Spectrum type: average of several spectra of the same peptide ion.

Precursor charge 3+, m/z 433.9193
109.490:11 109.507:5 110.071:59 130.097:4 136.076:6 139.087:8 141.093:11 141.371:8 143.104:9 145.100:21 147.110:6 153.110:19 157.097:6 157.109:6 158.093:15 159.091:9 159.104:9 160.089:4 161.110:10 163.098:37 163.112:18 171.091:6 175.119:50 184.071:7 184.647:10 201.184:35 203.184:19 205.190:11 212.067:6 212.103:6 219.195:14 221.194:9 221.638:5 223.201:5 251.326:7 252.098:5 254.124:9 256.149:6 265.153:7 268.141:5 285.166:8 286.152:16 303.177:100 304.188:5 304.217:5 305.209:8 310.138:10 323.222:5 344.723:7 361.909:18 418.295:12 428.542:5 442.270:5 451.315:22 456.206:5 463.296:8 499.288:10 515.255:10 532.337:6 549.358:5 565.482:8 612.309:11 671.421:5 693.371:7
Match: [+304.2054]-LNRPPDQR (secure, 99%)
Chemical formula: C48[13C]7H94N19[15N]O16
Calculated monoisotopic mass: 1298.7362 Da
Cleavages seen: 6 of 7
Protein match: Large ribosomal subunit protein bL17c (RPL17, Q9M385)
Position in protein: 105-112
Taxon: Arabidopsis thaliana
Matched peaks:
175.119 → y1
303.177 → y2
515.255 → y4
612.309 → y5
418.295 → b1
532.337 → b2
344.723 → b3++
499.288 → b6++
157.109 → y1-H2O
158.093 → y1-NH3
285.166 → y2-H2O
286.152 → y2-NH3
310.138 → internal PPD
305.209 → whole tag

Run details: Taxon: Arabidopsis thaliana. Fragmented by HCD.